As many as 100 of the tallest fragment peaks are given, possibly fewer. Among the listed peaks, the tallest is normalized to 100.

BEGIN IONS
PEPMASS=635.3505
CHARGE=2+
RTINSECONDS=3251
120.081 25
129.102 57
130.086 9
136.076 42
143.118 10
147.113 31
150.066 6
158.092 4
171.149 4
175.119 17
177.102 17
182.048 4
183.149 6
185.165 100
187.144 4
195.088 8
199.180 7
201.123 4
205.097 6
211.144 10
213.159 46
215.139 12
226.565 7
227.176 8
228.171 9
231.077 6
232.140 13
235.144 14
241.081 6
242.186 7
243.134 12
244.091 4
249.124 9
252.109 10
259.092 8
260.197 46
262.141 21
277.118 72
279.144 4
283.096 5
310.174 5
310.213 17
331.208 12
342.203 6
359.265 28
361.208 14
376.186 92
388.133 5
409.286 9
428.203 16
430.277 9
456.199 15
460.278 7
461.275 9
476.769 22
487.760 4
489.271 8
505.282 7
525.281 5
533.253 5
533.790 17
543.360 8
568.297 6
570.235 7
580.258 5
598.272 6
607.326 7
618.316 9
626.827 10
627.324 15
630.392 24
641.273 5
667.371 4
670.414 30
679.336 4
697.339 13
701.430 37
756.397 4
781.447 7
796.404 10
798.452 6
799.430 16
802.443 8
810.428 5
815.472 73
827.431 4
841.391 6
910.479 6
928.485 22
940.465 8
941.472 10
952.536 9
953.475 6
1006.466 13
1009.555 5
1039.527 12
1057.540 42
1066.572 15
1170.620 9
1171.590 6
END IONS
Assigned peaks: y2 +KD at 262.141; y3 +V at 361.208; y4 +V at 460.278; y6 +PL at 670.414; y8 +EE at 928.485; y9 +E at 1057.540; y10 +L at 1170.620; b2 +VL at 213.159; b3 +E at 342.203; b6 +EEP at 697.339; b7 +L at 810.428; y7-18 at 781.447; y8-18 at 910.479; y9-18 at 1039.527; b6-18 at 679.336; a2 at 185.165; precursor-17(2+) at 626.827; int. PLV at 310.213; int. EEE at 388.133; precursor-17(2+) isotope at 627.324
Possible sequences: {"VLEEEPLVVKD": 0.99}
Modifications: none
Error: +0.1 ppm
Protein: Small-conductance mechanosensitive channel (Ferpe_1522, H9UDJ7)
Position in protein: 186-196
Taxon: Fervidobacterium pennivorans
Specificity: one end was not made by the enzyme
Order not fixed by the main ion series: K10-D11

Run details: The material is from Fervidobacterium pennivorans DSM 9078. The sample: strain: DSM 9078; genome: CP003260. The digesting enzyme was trypsin. Mass spectrometer used: Orbitrap Exploris 480.